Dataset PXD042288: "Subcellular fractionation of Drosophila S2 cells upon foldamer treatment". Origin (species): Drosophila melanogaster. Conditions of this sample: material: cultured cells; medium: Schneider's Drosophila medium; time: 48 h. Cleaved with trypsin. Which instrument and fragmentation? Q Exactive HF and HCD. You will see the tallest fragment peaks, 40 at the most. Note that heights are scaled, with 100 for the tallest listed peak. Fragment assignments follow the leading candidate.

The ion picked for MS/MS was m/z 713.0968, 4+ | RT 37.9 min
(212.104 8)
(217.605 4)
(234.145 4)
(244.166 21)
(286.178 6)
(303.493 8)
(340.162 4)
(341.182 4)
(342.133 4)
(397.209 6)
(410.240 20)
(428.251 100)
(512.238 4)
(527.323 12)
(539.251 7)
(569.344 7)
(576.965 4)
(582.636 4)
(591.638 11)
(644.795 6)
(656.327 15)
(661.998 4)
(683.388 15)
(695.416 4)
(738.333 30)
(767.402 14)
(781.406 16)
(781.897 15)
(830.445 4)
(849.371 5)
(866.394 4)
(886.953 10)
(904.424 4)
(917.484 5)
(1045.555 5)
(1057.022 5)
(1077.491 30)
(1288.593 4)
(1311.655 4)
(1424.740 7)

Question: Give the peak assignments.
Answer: 234.145 y2 +SK; 397.209 y3 +Y; 512.238 y4 +D; 738.333 y6 +PE; 866.394 y7 +Q; 1077.491 y9 +PN; 539.251 y9²⁺; 1288.593 y11 +PN; 644.795 y11²⁺; 569.344 b5; 683.388 b6 +N; 830.445 b7 +F; 917.484 b8 +S; 1045.555 b9 +Q; 1311.655 b11 +HE; 656.327 b11²⁺; 1424.740 b12 +L; 781.406 b13²⁺ +H; 886.953 b15²⁺ +PN; 591.638 b15³⁺; 661.998 b17³⁺ +PN; 849.371 y7-NH3; 212.104 int PN; 340.162 int PNQ; 342.133 int PED

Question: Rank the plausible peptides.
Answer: RIAVENFSQHELHPNPNQPEDYSK
P(correct): 0.99

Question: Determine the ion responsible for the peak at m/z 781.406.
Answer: What appears at m/z 781.406 is b13²⁺, namely the first 13 residues (RIAVENFSQHELH), charge 2+.

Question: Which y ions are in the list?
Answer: y2, y3, y4, y6, y7, y9 and y11.

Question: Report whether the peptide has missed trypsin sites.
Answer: 1 found, after R1.